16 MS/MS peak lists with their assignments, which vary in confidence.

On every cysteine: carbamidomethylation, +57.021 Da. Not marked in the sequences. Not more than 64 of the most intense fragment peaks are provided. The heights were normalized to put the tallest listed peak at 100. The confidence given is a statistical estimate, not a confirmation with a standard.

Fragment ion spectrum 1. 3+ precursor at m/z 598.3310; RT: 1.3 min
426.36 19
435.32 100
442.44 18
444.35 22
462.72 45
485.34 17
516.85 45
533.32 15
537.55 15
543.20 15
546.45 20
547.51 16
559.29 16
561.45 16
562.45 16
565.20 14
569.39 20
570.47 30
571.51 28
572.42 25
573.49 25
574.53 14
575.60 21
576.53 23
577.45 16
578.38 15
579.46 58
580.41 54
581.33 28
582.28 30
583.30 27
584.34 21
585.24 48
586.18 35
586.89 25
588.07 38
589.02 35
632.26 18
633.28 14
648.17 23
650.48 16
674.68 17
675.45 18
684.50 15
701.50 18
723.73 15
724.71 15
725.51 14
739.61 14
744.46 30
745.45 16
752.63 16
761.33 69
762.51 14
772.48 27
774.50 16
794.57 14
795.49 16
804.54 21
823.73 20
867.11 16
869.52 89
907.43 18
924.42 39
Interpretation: NAADLYLYPNTLVVVK
ID confidence: 90%
Also possible: none
Stretches of unproven order: N1-A2, A3-L7, N10-L12, V15-K16
Peak annotations: y4 = 444.35 | y7 = 772.48 | y8 = 869.52 | y8++ = 435.32 | y9++ = 516.85 | y14++ = 804.54 | b7 = 761.33 | b8 = 924.42 | b8++ = 462.72 | b12++ = 675.45 | b14++ = 774.50 | b7 M+1 = 762.51

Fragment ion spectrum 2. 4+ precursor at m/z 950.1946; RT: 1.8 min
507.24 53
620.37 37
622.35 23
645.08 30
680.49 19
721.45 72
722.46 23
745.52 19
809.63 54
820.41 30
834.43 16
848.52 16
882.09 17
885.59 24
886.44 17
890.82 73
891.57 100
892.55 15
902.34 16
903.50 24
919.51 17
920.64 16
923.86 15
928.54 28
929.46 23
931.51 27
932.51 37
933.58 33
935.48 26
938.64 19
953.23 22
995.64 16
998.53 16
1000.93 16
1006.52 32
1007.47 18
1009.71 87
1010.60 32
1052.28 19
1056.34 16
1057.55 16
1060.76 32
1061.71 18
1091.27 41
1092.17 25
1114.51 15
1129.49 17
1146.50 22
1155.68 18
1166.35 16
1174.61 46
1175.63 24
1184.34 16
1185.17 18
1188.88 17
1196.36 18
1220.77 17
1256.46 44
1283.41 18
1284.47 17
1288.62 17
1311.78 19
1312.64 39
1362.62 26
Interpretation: FSLNCPEANLSEWEQVIYEEANPAGEVTIGM[Oxidation]VGK
ID confidence: 99%
Also possible: none
Stretches of unproven order: F1-C5, P6-A8, N9-L10, W13-I17, P23-A24, G25-E26, G30-K34
Peak annotations: y5 = 507.24 | y6 = 620.37 | y7 = 721.45 | y8 = 820.41 | y10 = 1006.52 | y12 = 1174.61 | y13 = 1288.62 | y13++ = 645.08 | y14++ = 680.49 | y16++ = 809.63 | y17++ = 890.82 | y23++ = 1283.41 | b5 = 622.35 | b8 = 919.51 | b10 = 1146.50 | b12 = 1362.62 | b17++ = 1009.71 | b18++ = 1091.27 | b19++ = 1155.68 | b22++ = 1312.64 | y9-H2O = 931.51 | y9-NH3 = 932.51 | b8-NH3 = 902.34 | b10-NH3 = 1129.49 | y7 M+1 = 722.46 | y10 M+1 = 1007.47 | y12 M+1 = 1175.63

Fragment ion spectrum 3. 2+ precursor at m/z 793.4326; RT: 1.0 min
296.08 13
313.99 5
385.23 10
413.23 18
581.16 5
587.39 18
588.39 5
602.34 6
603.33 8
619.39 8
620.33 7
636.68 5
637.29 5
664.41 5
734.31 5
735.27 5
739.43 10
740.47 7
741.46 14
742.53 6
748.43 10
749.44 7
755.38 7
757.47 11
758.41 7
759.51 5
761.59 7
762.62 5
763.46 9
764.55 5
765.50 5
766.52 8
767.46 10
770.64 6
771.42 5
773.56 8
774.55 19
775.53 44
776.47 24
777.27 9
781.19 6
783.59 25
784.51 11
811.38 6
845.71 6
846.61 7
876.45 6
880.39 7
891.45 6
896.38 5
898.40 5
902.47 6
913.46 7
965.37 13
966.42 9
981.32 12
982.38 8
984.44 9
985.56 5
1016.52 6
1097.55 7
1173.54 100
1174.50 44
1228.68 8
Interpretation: LLSVISQEGGNNRAK
ID confidence: 90%
Also possible: none
Stretches of unproven order: L1-S3, I5-Q7, E8-G10, N11-K15
Peak annotations: y5 = 602.34 | y11 = 1173.54 | y11++ = 587.39 | b3 = 313.99 | b4 = 413.23 | b7 = 741.46 | b10 = 984.44 | b3-H2O = 296.08 | a4 = 385.23 | b7 M+1 = 742.53 | b10 M+1 = 985.56 | y11 M+1 = 1174.50

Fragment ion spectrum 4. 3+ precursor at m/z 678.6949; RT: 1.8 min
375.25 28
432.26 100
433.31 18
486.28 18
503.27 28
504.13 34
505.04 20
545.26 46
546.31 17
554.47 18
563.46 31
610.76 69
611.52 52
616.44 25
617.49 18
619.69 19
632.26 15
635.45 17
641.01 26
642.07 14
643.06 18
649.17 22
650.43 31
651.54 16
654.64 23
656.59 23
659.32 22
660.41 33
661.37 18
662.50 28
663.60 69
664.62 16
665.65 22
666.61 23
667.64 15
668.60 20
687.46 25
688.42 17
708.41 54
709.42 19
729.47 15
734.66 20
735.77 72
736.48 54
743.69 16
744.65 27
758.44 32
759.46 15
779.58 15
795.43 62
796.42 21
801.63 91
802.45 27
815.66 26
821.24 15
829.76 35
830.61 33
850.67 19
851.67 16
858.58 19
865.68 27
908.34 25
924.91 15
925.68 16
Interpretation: SMLNPNAALLTLSYLGAER
ID confidence: 90%
Also possible: none
Stretches of unproven order: S1-L12, A17-R19
Peak annotations: y3 = 375.25 | y4 = 432.26 | y5 = 545.26 | y6 = 708.41 | y7 = 795.43 | b14-H2O++ = 736.48 | y4 M+1 = 433.31 | y5 M+1 = 546.31 | y6 M+1 = 709.42 | y7 M+1 = 796.42

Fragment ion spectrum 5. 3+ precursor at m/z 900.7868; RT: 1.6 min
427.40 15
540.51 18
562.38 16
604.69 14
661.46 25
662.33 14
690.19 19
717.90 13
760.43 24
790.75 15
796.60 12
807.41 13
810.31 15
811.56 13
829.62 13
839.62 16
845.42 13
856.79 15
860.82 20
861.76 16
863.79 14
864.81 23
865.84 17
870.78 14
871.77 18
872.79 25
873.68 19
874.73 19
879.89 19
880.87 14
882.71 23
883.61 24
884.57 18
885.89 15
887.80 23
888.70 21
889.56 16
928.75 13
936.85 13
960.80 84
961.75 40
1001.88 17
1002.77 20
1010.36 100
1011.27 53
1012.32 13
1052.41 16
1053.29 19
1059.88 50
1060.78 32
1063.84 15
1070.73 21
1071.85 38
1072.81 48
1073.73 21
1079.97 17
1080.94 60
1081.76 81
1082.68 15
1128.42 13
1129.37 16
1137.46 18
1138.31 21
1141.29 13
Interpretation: SIELLGTM[Oxidation]QGGYNIHPLIDALDDAK
ID confidence: 90%
Also possible: none
Stretches of unproven order: S1-L5, G6-Y12, N13-K25
Peak annotations: y13++ = 717.90 | y20++ = 1072.81 | b20++ or y10 = 1070.73

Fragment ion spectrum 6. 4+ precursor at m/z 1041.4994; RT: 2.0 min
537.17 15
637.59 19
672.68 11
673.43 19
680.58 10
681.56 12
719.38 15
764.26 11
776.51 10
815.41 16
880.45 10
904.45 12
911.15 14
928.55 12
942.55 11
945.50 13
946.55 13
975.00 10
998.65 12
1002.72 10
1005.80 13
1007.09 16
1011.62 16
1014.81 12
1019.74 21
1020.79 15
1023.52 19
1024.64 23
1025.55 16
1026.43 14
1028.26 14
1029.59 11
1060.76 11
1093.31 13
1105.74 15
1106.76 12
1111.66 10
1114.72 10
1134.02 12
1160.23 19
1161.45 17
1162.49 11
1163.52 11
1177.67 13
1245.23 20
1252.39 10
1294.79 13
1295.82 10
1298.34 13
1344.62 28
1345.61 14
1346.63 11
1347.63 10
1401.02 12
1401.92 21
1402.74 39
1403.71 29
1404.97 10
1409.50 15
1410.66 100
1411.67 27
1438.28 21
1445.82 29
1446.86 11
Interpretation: [Acetyl]-M[Oxidation]PYITGREPGLAGAVLDEADIYCGVIADGLHVDYANIR
ID confidence: 40%
Also possible: none of these (confidence 60%)
Peak annotations: y27++ = 1445.82 | b12 = 1344.62 | b21++ = 1114.72 | b26++ or y26++ = 1410.66 | b12 M+1 = 1345.61

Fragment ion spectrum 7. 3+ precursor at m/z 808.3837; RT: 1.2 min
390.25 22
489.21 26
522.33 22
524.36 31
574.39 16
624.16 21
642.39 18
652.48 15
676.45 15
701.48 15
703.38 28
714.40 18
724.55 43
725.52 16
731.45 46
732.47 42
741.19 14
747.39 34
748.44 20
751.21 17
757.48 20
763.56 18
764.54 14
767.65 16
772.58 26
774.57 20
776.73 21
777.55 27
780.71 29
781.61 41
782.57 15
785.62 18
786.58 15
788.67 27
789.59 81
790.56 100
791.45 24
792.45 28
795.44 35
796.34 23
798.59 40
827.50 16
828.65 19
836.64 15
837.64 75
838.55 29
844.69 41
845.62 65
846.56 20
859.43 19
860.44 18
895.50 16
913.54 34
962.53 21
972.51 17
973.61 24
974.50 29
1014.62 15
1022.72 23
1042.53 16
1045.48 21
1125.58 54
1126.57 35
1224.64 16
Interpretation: [Acetyl]-M[Oxidation]SLVIENEHGPISHSNLSSGEK
ID confidence: 90%
Also possible: none
Stretches of unproven order: M1-L3, I5-E6, N7-E8, H9-I12, S13-K22
Peak annotations: y10 = 1045.48 | b3 = 390.25 | b4 = 489.21 | b6 = 731.45 | b8 = 974.50 | b7-H2O = 827.50 | b13-H2O++ = 724.55 | b15-H2O++ = 836.64 | b15++ or b7 = 845.62

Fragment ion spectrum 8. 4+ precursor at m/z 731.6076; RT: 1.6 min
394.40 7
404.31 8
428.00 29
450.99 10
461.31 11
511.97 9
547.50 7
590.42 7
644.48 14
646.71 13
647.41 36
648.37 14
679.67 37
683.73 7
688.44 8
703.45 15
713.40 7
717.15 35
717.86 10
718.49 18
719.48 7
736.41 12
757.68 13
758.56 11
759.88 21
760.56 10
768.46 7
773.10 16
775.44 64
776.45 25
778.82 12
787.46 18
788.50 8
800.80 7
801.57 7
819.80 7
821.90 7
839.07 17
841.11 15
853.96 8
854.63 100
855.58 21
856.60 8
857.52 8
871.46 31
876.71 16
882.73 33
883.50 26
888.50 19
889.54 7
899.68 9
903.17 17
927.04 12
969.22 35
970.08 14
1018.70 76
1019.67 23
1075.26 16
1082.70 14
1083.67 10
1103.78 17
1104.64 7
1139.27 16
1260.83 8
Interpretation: IGLGNFHALVACGGFSYGDVLGAGEGWAK
ID confidence: 99%
Also possible: none
Stretches of unproven order: I1-V10, C12-G14, F15-S16, G18-D19, W27-K29
Peak annotations: y3 = 404.31 | y4 = 461.31 | y5 = 590.42 | y6 = 647.41 | y7 = 718.49 | y8 = 775.44 | y9 = 888.50 | y15++ = 778.82 | b10++ = 511.97 | b11++ = 547.50 | b16++ = 801.57 | b17++ = 882.73 | b19++ = 969.22 | b20++ = 1018.70 | b21++ = 1075.26 | b22++ = 1103.78 | b23++ = 1139.27 | b26++ = 1260.83 | y9-NH3 = 871.46 | y6 M+1 = 648.37 | y7 M+1 = 719.48 | y8 M+1 = 776.45 | y9 M+1 = 889.54

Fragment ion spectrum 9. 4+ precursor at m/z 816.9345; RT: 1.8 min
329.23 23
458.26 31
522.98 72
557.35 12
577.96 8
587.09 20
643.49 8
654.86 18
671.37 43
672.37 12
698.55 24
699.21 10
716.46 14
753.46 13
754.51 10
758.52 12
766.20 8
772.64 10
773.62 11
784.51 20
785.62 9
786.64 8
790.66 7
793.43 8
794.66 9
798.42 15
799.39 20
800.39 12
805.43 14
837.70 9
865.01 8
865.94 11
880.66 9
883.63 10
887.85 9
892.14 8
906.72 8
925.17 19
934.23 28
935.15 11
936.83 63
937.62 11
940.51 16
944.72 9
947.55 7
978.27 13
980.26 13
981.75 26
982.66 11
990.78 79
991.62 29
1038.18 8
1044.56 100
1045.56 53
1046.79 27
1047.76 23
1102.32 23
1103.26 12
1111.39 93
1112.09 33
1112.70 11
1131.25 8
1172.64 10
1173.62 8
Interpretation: FSVITPQISAAGVEHLDTILQPYINVEPGR
ID confidence: 99%
Also possible: none
Stretches of unproven order: F1-I4, T5-D17, L20-P22, P28-R30
Peak annotations: y3 = 329.23 | y4 = 458.26 | y5 = 557.35 | y6 = 671.37 | y7 = 784.51 | y8 = 947.55 | y11++ = 643.49 | y26+++ = 940.51 | b17++ = 883.63 | b18++ = 934.23 | b19++ = 990.78 | b18-H2O++ = 925.17 | y9++ or b10++ = 522.98 | b20-H2O++ or y18-H2O++ = 1038.18 | y9 or b10 = 1044.56 | b21-H2O++ or y20-H2O++ = 1102.32 | y20++ or b21++ = 1111.39 | y10 or b12 = 1172.64 | y6 M+1 = 672.37 | y7 M+1 = 785.62

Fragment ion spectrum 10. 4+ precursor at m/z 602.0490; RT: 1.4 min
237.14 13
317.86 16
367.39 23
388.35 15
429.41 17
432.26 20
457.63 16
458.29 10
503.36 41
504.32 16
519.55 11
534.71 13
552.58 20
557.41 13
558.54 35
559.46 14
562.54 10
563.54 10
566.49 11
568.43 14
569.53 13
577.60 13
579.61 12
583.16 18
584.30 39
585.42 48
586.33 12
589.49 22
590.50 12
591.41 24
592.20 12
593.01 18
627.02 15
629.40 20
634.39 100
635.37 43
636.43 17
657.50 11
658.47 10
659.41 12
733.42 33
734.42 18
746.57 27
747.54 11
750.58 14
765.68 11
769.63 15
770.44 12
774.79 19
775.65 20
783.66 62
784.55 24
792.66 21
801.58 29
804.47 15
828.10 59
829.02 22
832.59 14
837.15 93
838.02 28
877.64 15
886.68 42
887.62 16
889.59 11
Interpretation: RPDLM[Oxidation]IDGPLQYDAAVMADVAK
ID confidence: 99%
Also possible: none
Stretches of unproven order: R1-M5, D7-G8, P9-Q11, Y12-A14, D19-K22
Peak annotations: y4 = 432.26 | y5 = 503.36 | y6 = 634.39 | y7 = 733.42 | y8 = 804.47 | y11++ = 577.60 | y14++ = 746.57 | y16++ = 832.59 | b5 = 629.40 | b11++ = 627.02 | b14++ = 801.58 | b15++ = 837.15 | b16++ = 886.68 | b2-NH3 = 237.14 | b15-H2O++ = 828.10 | y5 M+1 = 504.32 | y6 M+1 = 635.37 | y7 M+1 = 734.42

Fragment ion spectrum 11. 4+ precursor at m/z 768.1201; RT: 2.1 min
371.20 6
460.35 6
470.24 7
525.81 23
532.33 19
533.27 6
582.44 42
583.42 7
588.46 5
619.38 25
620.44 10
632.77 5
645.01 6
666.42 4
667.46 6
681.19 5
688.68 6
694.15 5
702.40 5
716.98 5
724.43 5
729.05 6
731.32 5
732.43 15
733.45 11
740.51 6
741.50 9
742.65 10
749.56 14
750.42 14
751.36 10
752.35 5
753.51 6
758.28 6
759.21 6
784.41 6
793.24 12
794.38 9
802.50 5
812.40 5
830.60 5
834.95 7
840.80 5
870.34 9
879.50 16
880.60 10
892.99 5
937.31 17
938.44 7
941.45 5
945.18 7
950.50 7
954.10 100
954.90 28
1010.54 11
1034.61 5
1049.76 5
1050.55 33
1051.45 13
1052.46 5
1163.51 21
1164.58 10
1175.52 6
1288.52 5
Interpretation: YQCDLISGLLPADAADDLTSAFISDLER
ID confidence: 90%
Also possible: none
Stretches of unproven order: Y1-I6, S7-G8, P11-A12, D16-S20, D25-R28
Peak annotations: y4 = 532.33 | y5 = 619.38 | y6 = 732.43 | y7 = 879.50 | y8 = 950.50 | y13++ = 741.50 | y15++ = 812.40 | y16++ = 870.34 | y18++ = 954.10 | y19++ = 1010.54 | b6 = 793.24 | b8 = 937.31 | b9 = 1050.55 | b9++ = 525.81 | b10 = 1163.51 | b10++ = 582.44 | b14-H2O++ = 750.42 | y4 M+1 = 533.27 | y5 M+1 = 620.44 | y7 M+1 = 880.60 | b8 M+1 = 938.44 | b9 M+1 = 1051.45 | b10 M+1 = 1164.58

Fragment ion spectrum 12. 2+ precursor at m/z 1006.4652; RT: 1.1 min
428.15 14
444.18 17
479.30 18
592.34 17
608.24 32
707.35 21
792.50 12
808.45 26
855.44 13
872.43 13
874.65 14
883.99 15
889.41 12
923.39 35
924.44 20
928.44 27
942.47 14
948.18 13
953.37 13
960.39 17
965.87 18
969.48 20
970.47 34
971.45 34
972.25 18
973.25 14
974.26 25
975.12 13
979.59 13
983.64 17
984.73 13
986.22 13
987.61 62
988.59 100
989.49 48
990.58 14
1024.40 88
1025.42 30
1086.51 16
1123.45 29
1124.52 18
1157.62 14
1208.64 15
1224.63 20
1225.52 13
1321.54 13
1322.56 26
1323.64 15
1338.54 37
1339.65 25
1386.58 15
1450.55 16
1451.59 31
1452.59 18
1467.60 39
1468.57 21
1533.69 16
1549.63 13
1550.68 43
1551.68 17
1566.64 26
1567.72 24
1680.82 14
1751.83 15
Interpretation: NMSIVENTVTDTVEM[Oxidation]ANK
ID confidence: 99%
Also possible: none
Stretches of unproven order: N1-M2, S3-I4, N17-K18
Peak annotations: y4 = 479.30 | y5 = 608.24 | y6 = 707.35 | y7 = 808.45 | y8 = 923.39 | y9 = 1024.40 | y10 = 1123.45 | y11 = 1224.63 | y12 = 1338.54 | y13 = 1467.60 | y14 = 1566.64 | y16++ = 883.99 | b8 = 889.41 | b9 = 988.59 | b14 = 1533.69 | b15 = 1680.82 | b16 = 1751.83 | y12-NH3 = 1321.54 | y14-NH3 = 1549.63 | b4-H2O = 428.15 | b8-NH3 = 872.43 | b9-H2O = 970.47 | b13-H2O = 1386.58 | y8 M+1 = 924.44 | b9 M+1 = 989.49 | y9 M+1 = 1025.42 | y10 M+1 = 1124.52 | y11 M+1 = 1225.52 | y12 M+1 = 1339.65 | y13 M+1 = 1468.57 | y14 M+1 = 1567.72

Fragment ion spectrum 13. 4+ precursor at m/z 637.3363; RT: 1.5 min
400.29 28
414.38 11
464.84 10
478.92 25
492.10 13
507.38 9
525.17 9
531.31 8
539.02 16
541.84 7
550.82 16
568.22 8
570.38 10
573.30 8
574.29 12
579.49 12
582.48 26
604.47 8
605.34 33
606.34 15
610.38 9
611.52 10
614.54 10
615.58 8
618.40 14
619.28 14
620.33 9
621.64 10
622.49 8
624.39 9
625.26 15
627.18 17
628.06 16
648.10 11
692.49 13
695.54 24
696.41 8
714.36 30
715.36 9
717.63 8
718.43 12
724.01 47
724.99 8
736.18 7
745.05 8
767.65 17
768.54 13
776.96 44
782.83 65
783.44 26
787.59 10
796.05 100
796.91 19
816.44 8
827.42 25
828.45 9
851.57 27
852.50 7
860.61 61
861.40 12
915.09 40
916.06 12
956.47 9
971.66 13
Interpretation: SLLRDEIEGSGILSKDDIIDVMK
ID confidence: 99%
Also possible: none
Stretches of unproven order: S1-L2, R4-E6, K15-D17, D20-K23
Peak annotations: y4 = 492.10 | y5 = 605.34 | y6 = 718.43 | y12++ = 695.54 | y13++ = 724.01 | y14++ = 767.65 | y15++ = 796.05 | y16++ = 860.61 | y20+++ = 745.05 | y21+++ = 782.83 | b6 = 714.36 | b7 = 827.42 | b7++ = 414.38 | b8 = 956.47 | b8++ = 478.92 | b9++ = 507.38 | b10++ = 550.82 | b11++ = 579.49 | b13++ = 692.49 | b14++ = 736.18 | b17++ = 915.09 | b18++ = 971.66 | y7-NH3 = 816.44 | y5 M+1 = 606.34 | b6 M+1 = 715.36 | b7 M+1 = 828.45

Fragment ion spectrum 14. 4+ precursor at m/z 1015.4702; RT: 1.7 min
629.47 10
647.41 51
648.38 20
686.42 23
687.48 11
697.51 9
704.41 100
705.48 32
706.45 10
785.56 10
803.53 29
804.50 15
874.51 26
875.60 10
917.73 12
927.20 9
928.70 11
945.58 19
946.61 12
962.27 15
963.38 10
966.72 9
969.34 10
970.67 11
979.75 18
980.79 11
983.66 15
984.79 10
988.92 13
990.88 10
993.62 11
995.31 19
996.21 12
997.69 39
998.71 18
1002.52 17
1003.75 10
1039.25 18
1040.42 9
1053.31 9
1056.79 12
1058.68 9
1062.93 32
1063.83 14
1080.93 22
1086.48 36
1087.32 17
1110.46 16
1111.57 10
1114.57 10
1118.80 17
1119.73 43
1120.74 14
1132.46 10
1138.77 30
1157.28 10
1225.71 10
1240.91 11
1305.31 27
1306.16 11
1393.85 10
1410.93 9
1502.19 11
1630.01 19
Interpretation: EDKVDEM[Oxidation]VTEEANSNTEEGLTQLATSYIAAVGGTDNLK
ID confidence: 90%
Also possible: none
Stretches of unproven order: E1-Y27, G33-K38
Peak annotations: y6 = 647.41 | y7 = 704.41 | y8 = 803.53 | y9 = 874.51 | y10 = 945.58 | y11 = 1058.68 | y7-H2O = 686.42 | y6 M+1 = 648.38 | y7-H2O M+1 = 687.48 | y7 M+1 = 705.48 | y8 M+1 = 804.50 | y9 M+1 = 875.60 | y10 M+1 = 946.61

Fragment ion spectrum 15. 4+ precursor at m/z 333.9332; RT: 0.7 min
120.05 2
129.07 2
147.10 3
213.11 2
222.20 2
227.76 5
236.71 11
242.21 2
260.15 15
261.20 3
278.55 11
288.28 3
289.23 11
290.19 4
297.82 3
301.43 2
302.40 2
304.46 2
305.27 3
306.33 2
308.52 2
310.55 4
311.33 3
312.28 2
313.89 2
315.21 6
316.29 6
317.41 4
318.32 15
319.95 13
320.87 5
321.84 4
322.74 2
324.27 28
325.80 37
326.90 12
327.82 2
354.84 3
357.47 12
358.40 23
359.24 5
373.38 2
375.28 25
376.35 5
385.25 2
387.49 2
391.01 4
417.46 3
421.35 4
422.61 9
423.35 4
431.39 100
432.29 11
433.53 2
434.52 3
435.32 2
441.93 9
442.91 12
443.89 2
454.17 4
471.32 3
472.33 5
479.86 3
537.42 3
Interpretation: KGGDIKDFPDLK
ID confidence: 99%
Also possible: none
Stretches of unproven order: K1-D4, K6-F8
Peak annotations: y1 = 147.10 | y2 = 260.15 | y3 = 375.28 | y4 = 472.33 | y8+++ = 325.80 | b5 = 471.32 | b8++ = 431.39 | y3 M+1 = 376.35

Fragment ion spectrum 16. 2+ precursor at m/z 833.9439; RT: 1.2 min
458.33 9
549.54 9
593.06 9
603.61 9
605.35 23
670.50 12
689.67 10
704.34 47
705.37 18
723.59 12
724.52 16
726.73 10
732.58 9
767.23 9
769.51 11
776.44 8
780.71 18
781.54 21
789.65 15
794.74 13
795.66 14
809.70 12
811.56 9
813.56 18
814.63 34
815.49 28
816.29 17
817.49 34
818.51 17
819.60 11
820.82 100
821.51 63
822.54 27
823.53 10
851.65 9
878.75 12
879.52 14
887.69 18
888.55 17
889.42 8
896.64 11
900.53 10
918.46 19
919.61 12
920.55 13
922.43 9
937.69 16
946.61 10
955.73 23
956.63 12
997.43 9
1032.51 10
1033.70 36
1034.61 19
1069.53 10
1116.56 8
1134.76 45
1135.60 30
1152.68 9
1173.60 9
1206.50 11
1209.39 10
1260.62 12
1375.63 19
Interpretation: YKDSGSEMVLVGLLR
ID confidence: 90%
Also possible: none
Stretches of unproven order: Y1-K2, S6-E7, L10-V11, G12-R15
Peak annotations: y4 = 458.33 | y6 = 670.50 | y7 = 769.51 | y8 = 900.53 | y10 = 1116.56 | y11 = 1173.60 | y12 = 1260.62 | y13 = 1375.63 | b7 = 767.23 | b9 = 997.43 | b11 = 1209.39

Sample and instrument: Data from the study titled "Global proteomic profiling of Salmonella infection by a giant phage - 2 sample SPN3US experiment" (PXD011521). The study profiles the proteome of Salmonella enterica serovar Typhimurium cells infected with the giant phage SPN3US. It compares them with an uninfected culture at 20 minutes post infection. Each sample's gel lane was cut into six slices that were analysed separately. Cells pelleted and boiled in SDS buffer; SDS-PAGE with six gel slices per lane; TCEP reduction, iodoacetamide alkylation, trypsin digestion; label-free HPLC-ESI-MS/MS on an LTQ Orbitrap Velos Pro. Digestion enzyme: trypsin. These spectra were measured on LTQ Orbitrap Velos. Fragment masses are of low resolution, good to about 0.5 m/z.